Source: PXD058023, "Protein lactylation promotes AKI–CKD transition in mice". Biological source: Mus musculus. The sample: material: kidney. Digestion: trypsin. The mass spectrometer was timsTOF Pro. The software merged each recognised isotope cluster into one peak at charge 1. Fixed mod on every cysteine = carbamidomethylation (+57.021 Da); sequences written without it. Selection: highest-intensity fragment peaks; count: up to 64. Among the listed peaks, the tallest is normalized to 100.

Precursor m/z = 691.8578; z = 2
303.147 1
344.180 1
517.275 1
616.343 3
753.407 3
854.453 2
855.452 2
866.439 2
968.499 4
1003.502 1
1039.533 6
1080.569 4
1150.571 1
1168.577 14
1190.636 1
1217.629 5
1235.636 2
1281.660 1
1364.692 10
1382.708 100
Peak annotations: 303.147 [y_2+ +HF]; 517.275 [y_3+ +K[hydroxyisobutyryl]]; 616.343 [y_4+ +V]; 753.407 [y_5+ +H]; 854.453 [y_6+ +T]; 968.499 [y_7+ +N]; 1039.533 [y_8+ +A]; 1168.577 [y_9+ +E]; 1281.660 [y_10+ +L]; 344.180 [b_3+ +TLE]; 866.439 [b_8+]; 1080.569 [b_9+ +K[hydroxyisobutyryl]]; 1217.629 [b_10+ +H]; 1150.571 [y_9-H2O+]; 1382.708 [precursor+]
Proposed sequence: TLEANTHVK[hydroxyisobutyryl]HF - very likely, 90%
Calculated monoisotopic mass: 1381.6990 Da
Bond coverage: 10 of 10
Protein: Tropomodulin-3 (Tmod3, Q9JHJ0)
Position in protein: 222-232
Measured neutral mass: 1381.701 Da
Peptide ends: one end was not made by the enzyme